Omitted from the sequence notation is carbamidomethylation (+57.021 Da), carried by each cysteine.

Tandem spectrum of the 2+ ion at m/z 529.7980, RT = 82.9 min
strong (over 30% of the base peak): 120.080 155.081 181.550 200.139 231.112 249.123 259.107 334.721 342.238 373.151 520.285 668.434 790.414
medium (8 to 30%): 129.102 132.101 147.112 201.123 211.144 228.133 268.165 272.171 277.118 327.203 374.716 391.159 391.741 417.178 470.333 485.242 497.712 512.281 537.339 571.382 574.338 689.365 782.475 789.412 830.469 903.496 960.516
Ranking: {"EFNPTKPLL": "confident, 99%"}
Mass error: +0.6 ppm | Matched intensity: 52% | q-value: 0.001 | Protein match: Ataxin-2-like protein (Atxn2l, Q7TQH0) | Residues: 668-676 | Organism: Mus musculus | Specificity: one end was not made by the enzyme | Residues the ladder does not order: E1-F2, P7-L8
Fragment annotation:
m/z 120.080: F immonium
m/z 132.101: y1
m/z 211.144: PL internal
m/z 249.123: a2
m/z 259.107: b2-18
m/z 277.118: b2
m/z 327.203: PTK internal
m/z 334.721: y6^2+
m/z 342.238: y3
m/z 373.151: b3-18
m/z 391.159: b3
m/z 391.741: y7^2+
m/z 470.333: y4
m/z 537.339: PTKPL internal
m/z 571.382: y5
m/z 668.434: y6
m/z 782.475: y7

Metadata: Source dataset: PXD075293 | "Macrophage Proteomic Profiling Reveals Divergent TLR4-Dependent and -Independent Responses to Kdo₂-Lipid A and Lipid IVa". Sample source (organism): Mus musculus. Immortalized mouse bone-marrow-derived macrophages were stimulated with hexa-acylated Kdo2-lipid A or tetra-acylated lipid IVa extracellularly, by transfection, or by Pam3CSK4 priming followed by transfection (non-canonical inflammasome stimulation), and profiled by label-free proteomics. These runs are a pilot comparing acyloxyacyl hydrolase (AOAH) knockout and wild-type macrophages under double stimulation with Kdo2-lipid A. Recorded for this sample: strain: immortalized bone-marrow-derived macrophages (iBMDM); material: cells; genotype: wild type; treatment: Pam3CSK4 priming then transfected Kdo2-lipid A (double stimulation); time: 6 h priming then 24 h transfection. Proteins were digested with trypsin. Fragmentation was carried out by HCD, with LTQ Orbitrap Elite as the instrument.